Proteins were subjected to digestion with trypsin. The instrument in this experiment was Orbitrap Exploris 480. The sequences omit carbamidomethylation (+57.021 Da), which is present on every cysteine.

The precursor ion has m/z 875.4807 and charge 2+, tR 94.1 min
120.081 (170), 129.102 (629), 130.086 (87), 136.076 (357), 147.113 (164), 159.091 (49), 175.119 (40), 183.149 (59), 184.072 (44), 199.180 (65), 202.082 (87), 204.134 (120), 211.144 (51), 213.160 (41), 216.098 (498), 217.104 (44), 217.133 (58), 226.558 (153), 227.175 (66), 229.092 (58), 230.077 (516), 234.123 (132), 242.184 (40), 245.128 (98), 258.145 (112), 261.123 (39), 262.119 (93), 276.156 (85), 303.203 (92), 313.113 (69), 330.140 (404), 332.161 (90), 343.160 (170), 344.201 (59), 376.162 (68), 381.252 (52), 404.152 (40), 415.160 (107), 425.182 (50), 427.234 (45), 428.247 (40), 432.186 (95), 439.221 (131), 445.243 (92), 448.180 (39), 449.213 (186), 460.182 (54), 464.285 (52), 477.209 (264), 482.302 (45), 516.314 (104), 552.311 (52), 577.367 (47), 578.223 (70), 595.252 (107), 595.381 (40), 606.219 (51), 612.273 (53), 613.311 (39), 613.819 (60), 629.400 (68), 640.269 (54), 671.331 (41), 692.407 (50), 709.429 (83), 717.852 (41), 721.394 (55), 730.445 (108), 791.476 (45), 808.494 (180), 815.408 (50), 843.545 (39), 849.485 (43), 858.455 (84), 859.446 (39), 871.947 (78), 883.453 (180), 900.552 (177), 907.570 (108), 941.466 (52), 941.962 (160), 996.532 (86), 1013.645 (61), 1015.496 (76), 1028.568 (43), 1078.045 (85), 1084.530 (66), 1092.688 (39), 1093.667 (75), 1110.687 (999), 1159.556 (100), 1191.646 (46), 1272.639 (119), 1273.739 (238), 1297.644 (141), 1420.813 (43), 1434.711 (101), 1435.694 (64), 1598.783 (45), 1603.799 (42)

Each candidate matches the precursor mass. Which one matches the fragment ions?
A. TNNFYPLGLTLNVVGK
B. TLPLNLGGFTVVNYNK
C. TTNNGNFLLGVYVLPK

TNNFYPLGLTLNVVGK, listed as A.

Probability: 99%
Fragment matches: 1110.687: y11, 129.102: y1-H2O, 216.098: b2, 330.140: b3, 136.076: Y immonium, 477.209: b4, 1273.739: y12, 449.213: a4, 900.552: y9, 120.081: F immonium, 147.113: y1, 204.134: y2, 730.445: y7, 516.314: y5, 303.203: y3, 130.086: y1-NH3, 1093.667: y11-NH3, 313.113: b3-NH3, 629.400: y6, 376.162: int NNF, 1013.645: y10, 640.269: b5, 460.182: b4-NH3, 612.273: a5, 381.252: int PLGL, 425.182: int NFY, 1420.813: y13, 595.381: int PLGLTL, 428.247: int TLNV
Another precursor seems to contribute: NDIKPFVTLYHWDLPYALYEK/3 at m/z 875.78, with 230.077: b2, 276.156: y2, 343.160: b3, 439.221: y3, 883.453: y7, 1191.646: b10, 1297.644: y10, 1434.711: y11